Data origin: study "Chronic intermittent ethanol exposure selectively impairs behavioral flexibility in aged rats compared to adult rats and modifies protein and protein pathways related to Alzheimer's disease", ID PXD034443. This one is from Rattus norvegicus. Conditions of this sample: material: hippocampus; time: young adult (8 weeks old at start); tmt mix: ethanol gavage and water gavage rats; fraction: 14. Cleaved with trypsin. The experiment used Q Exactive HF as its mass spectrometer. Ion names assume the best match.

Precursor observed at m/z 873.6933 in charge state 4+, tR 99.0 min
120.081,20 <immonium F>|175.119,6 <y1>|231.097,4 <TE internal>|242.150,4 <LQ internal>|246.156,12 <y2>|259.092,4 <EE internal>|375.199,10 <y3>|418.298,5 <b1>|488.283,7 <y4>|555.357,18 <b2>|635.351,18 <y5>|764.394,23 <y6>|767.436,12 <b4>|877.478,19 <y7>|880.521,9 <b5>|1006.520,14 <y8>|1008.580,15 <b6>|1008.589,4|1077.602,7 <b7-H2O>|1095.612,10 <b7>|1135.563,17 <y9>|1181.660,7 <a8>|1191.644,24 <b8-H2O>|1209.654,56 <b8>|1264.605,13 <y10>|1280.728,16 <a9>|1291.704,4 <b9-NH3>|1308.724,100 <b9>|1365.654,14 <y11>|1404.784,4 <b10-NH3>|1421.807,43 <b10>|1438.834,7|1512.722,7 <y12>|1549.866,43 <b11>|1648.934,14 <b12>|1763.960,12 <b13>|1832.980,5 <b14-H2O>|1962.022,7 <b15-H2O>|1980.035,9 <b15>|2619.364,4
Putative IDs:
- [+304.2071]-LHPDLQSNVLQVDSEFTEEEIEFLEAR, 0.99
Formula: C148[13C]7H240N36[15N]2O53
Theoretical neutral mass: 3490.7428 Da
Share of listed intensity explained: 98%
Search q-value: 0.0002
Precursor neutral mass: 3490.744 Da
Order not fixed by the main ion series: P3-D4, S14-E15